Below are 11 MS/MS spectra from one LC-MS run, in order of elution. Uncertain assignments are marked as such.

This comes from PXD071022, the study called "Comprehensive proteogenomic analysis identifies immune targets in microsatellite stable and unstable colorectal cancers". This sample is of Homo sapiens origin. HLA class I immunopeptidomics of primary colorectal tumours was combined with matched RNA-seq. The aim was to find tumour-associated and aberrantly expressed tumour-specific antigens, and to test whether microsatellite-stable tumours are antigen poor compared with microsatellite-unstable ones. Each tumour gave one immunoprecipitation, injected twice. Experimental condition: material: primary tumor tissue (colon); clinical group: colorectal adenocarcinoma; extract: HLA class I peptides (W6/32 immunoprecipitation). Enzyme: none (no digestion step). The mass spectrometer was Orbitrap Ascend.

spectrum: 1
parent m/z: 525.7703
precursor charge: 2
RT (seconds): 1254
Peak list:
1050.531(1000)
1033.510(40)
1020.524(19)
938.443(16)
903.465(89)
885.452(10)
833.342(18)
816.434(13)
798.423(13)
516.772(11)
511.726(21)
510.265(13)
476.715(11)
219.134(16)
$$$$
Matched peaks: y4 at 510.265, b7 at 798.423, b8 +S at 885.452, precursor-H2O++ at 516.772, precursor at 1050.531
Likeliest peptide: SPARETRSF (confidence 0.90)
Error: +0.6 ppm; Protein match: Mucin-20 (MUC20, Q8N307); Residues: 87-95; Species: Homo sapiens

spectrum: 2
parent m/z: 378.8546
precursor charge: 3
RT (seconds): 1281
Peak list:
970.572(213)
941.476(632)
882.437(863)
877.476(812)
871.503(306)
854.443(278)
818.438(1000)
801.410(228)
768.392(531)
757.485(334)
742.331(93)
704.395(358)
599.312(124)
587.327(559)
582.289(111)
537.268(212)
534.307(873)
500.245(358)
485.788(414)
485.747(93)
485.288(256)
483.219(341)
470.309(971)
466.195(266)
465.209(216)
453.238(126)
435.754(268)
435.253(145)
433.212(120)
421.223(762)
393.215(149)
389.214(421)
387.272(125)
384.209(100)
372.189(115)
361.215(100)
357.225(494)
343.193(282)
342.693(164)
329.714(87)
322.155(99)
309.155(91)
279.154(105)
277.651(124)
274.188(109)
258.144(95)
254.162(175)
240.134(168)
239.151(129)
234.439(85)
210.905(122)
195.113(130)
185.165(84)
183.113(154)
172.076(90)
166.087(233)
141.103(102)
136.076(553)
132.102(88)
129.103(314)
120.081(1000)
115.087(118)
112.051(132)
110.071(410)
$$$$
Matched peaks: y1 +F at 166.087, b2 +RP at 254.162, b4++ +RM(ox) at 279.154, b6 +PN at 768.392, b7 +N at 882.437, b6-CH4SO at 704.395, b7-CH4SO at 818.438, b7-NH3++ at 433.212, a7 at 854.443, immonium F at 120.081
Likeliest peptide: RPRM(ox)PNNSF (confidence 0.80) or EKNQVAEM(ox)LG (confidence 0.10)
Different peptides fit this precursor.

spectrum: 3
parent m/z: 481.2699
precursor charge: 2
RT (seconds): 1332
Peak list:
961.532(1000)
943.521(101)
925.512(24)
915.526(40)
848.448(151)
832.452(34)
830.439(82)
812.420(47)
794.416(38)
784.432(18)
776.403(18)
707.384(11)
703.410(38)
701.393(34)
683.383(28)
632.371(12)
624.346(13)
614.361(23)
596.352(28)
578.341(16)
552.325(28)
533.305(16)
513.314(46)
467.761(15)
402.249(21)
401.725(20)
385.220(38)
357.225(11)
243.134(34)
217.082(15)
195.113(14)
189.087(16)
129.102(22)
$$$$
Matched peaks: b3 +REV at 385.220, b4 +K at 513.314, b5 +T at 614.361, b6 +S at 701.393, b7 +E at 830.439, y2-H2O at 243.134, b5-H2O at 596.352, b6-H2O at 683.383, b7-H2O at 812.420, a3 at 357.225, precursor at 961.532
Likeliest peptide: REVKTSEL (confidence 0.99)
Error: +1.3 ppm; Protein match: Importin-7 (IPO7, O95373); Residues: 771-778; Species: Homo sapiens

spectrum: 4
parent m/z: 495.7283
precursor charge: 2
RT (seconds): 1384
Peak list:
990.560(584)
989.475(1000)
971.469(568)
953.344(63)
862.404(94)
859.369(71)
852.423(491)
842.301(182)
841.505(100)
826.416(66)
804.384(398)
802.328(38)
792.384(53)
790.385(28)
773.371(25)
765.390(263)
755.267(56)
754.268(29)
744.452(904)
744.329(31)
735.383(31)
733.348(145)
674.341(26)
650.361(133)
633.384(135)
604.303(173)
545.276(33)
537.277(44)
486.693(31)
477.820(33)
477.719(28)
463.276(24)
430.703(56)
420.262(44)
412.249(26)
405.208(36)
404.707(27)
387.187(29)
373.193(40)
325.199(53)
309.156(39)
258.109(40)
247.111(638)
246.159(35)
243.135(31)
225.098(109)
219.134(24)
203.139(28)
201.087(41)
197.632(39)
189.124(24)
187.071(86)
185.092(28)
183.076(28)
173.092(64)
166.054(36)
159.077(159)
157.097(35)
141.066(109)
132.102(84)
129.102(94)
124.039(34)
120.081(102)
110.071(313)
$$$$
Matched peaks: y1 +L at 132.102, y2 +G at 189.124, y6 at 604.303, y7 +E at 733.348, y8 +A at 804.384, b2 +GE at 187.071, b3 +A at 258.109, b8 at 802.328, a2 at 159.077
Likeliest peptide: GEAESRGDGL (confidence 0.90)
Error: +0.7 ppm; Protein match: CD2 antigen cytoplasmic tail-binding protein 2 (CD2BP2, O95400); Residues: 269-278; Species: Homo sapiens
Probable second peptide in the scan: HSDIAQRY (2+), giving b2 at 225.098, y4 at 537.277, y5 at 650.361, y6 at 765.390, y7 at 852.423

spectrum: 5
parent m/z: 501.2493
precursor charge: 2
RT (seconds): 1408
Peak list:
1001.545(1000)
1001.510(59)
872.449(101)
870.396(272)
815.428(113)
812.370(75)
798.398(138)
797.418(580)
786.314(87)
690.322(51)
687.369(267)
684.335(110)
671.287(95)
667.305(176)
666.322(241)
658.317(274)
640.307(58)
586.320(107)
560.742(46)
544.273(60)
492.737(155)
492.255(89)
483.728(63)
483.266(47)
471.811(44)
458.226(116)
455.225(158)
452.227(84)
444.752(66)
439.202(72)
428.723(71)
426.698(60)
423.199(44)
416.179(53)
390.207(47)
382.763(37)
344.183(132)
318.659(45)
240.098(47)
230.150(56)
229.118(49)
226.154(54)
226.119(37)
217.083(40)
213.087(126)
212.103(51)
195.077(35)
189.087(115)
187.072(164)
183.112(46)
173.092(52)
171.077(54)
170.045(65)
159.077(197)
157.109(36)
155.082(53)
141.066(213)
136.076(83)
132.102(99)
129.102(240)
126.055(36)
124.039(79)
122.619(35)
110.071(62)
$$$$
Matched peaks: y1 +L at 132.102, y3 +PD at 344.183, y4 +N at 458.226, y5 +K at 586.320, y6 +T at 687.369, y7 +Q at 815.428, b2 +GE at 187.072, b4 +QT at 416.179, b5 +K at 544.273, b6 +N at 658.317, b8 +PD at 870.396, y2-H2O at 229.118, y7-H2O at 797.418, y7-NH3 at 798.398, b6-H2O at 640.307, b8-H2O++ at 426.698, a2 at 159.077, precursor-NH3++ at 492.737, int. KNPD at 455.225
Likeliest peptide: GEQTKNPDL (confidence 0.99)
Error: +1.5 ppm; Protein match: SWI/SNF complex subunit SMARCC2 (SMARCC2, Q8TAQ2); Residues: 404-412; Species: Homo sapiens

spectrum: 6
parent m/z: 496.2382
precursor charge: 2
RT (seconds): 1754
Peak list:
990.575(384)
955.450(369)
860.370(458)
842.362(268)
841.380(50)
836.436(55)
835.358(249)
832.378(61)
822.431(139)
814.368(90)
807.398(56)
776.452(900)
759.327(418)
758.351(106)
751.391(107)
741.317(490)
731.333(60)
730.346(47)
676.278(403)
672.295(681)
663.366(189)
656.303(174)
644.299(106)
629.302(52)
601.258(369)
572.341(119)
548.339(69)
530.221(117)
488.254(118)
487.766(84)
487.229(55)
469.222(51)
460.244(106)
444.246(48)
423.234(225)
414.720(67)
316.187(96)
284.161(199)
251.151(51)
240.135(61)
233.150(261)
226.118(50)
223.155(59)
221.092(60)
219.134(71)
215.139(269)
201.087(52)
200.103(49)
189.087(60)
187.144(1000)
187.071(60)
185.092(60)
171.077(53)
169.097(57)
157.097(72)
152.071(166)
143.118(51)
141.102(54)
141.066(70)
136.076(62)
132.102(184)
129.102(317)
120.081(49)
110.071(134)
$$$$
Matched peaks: y1 +L at 132.102, y2 +T at 233.150, b4 at 530.221, b5 +A at 601.258, b6 +A at 672.295, b7 +S at 759.327, b8 +T at 860.370, y2-H2O at 215.139, y5-H2O at 444.246, b7-H2O at 741.317, b8-H2O at 842.362, a6 at 644.299, a7 at 731.333, a8 at 832.378, precursor-H2O++ at 487.229
Likeliest peptide: REEDAASTL (confidence 0.99)
Error: +0.0 ppm; Protein match: UV excision repair protein RAD23 homolog A (RAD23A, P54725); Residues: 149-157; Species: Homo sapiens

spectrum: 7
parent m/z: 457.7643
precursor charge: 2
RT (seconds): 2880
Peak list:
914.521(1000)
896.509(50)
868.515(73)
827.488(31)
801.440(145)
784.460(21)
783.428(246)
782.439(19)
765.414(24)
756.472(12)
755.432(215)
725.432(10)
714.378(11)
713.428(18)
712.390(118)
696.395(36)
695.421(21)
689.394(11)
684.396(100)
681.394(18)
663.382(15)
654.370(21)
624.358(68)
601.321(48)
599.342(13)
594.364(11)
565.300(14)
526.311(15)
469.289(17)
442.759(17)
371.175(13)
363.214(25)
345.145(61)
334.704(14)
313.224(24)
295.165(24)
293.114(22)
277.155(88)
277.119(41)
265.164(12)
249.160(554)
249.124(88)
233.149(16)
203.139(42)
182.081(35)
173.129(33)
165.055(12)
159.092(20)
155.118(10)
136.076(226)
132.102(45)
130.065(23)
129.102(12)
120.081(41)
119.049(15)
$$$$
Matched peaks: y1 +L at 132.102, y2 +A at 203.139, y7 at 827.488, b4 at 469.289, b5 +G at 526.311, b6 +W at 712.390, b7 +A at 783.428, b7-H2O at 765.414, a6 at 684.396, a7 at 755.432, precursor at 914.521, immonium W at 159.092
Likeliest peptide: SPRKGWAL (confidence 0.85) or KPRSGWAI (confidence 0.05)
Different peptides fit this precursor.
Error: +0.7 ppm; Protein match: Multifunctional procollagen lysine hydroxylase and glycosyltransferase LH3 (PLOD3, O60568); Residues: 702-709; Species: Homo sapiens
Probable second peptide in the scan: KLAPPSSTL (2+), giving y2 at 233.149, b3 at 313.224, b6 at 594.364, y6 at 601.321, b7 at 681.394, b8 at 782.439

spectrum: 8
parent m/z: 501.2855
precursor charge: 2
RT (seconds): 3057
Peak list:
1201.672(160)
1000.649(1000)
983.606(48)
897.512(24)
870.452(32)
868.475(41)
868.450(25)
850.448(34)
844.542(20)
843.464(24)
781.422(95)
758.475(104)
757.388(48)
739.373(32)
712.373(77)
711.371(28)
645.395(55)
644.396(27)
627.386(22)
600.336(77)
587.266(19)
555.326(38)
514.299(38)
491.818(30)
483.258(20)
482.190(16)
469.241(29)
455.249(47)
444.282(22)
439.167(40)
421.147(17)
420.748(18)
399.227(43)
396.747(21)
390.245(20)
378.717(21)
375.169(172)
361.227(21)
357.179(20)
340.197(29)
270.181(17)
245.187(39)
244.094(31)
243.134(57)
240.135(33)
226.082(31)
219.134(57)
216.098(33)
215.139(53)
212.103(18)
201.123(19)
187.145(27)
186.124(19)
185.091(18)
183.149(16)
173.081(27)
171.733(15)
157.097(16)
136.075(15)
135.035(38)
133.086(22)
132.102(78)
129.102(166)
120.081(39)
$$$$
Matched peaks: y1 +L at 132.102, y2 +I at 245.187, y6 at 645.395, y7 +I at 758.475, b2 +NE at 244.094, b3 +I at 357.179, b7 at 757.388, y6-H2O at 627.386, b2-H2O at 226.082, b7-H2O at 739.373, a2 at 216.098
Likeliest peptide: NEIKNGTIL (confidence 0.90)
Error: +1.1 ppm; Protein match: Engulfment and cell motility protein 1 (ELMO1, Q92556); Residues: 67-75; Species: Homo sapiens

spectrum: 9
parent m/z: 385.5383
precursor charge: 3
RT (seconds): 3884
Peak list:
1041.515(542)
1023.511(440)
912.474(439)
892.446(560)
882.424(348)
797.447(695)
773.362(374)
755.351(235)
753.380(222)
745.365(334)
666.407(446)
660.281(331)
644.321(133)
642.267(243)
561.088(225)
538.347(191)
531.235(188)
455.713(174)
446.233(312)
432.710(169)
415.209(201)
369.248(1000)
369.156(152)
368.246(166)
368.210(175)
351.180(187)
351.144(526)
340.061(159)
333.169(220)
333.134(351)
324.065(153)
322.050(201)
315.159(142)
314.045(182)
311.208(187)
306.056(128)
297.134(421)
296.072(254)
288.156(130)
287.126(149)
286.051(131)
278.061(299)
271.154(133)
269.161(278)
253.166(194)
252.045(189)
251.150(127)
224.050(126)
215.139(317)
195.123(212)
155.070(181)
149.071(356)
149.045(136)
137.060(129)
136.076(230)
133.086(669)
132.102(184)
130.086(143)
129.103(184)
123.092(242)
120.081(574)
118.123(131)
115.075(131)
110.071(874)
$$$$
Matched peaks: y1 +L at 132.102, y2 +H at 269.161, y4 +RI at 538.347, y5 +Q at 666.407, y6 +M at 797.447, y7 +D at 912.474, y8 +E at 1041.515, b6 at 773.362, b8 +IH at 1023.511, y2-H2O at 251.150, b6-H2O at 755.351, a2 at 215.139, a6 at 745.365, int. DMQR at 531.235, immonium H at 110.071
Likeliest peptide: IEDMQRIHL (confidence 0.99)
Error: +1.5 ppm; Protein match: Dedicator of cytokinesis protein 2 (DOCK2, Q92608); Residues: 499-507; Species: Homo sapiens

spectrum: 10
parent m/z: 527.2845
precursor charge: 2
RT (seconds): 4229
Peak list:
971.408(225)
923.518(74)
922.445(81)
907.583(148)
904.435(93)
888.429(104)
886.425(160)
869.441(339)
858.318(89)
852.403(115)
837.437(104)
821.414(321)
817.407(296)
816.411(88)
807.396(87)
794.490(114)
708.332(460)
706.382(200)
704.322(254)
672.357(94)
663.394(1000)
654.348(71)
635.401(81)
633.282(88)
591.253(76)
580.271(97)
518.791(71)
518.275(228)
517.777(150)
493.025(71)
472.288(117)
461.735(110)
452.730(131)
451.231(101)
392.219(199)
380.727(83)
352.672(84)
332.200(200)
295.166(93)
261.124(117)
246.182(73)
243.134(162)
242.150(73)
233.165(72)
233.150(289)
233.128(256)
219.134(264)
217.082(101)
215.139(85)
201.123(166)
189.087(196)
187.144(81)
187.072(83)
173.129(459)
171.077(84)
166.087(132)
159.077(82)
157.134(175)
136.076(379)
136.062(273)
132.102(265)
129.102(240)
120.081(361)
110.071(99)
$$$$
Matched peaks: y1 +L at 132.102, y2 +T at 233.150, b4 at 451.231, b5 +E at 580.271, b6 +Q at 708.332, b7 +L at 821.414, b8++ +T at 461.735, y2-H2O at 215.139, b8-H2O++ at 452.730, precursor-H2O++ at 518.275, immonium H at 110.071
Likeliest peptide: HEIAEQLTL (confidence 0.99)
Error: +4.0 ppm; Protein match: Rap guanine nucleotide exchange factor 1 (RAPGEF1, Q13905); Residues: 842-850; Species: Homo sapiens

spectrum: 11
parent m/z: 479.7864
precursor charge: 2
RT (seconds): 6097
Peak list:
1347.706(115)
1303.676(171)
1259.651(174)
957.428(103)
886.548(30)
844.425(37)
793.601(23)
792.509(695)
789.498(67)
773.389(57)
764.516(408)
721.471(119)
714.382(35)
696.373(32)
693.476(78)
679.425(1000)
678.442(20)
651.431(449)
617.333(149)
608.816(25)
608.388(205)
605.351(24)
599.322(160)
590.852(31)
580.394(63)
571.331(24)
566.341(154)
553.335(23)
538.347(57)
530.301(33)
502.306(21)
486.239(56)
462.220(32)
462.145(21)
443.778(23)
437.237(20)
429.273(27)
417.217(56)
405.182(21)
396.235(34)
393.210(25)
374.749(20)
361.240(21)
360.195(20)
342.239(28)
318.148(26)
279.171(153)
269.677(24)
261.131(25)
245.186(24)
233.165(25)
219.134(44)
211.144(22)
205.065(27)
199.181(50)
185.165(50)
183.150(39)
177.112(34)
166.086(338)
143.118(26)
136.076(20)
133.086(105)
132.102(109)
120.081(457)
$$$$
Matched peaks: y1 +L at 132.102, y2 +I at 245.186, y3 +P at 342.239, y4 +S at 429.273, b3 +VIM(ox) at 360.195, b4 +G at 417.217, b5 +L at 530.301, b6 +S at 617.333, b7 +P at 714.382, b6-CH4SO at 553.335, b6-H2O at 599.322, b7-H2O at 696.373, a2 at 185.165, a5 at 502.306
Likeliest peptide: VIM(ox)GLSPIL (confidence 0.90)
Error: +1.4 ppm; Protein match: Serine/threonine-protein phosphatase 2A 65 kDa regulatory subunit A alpha isoform (PPP2R1A, P30153); Residues: 348-356; Species: Homo sapiens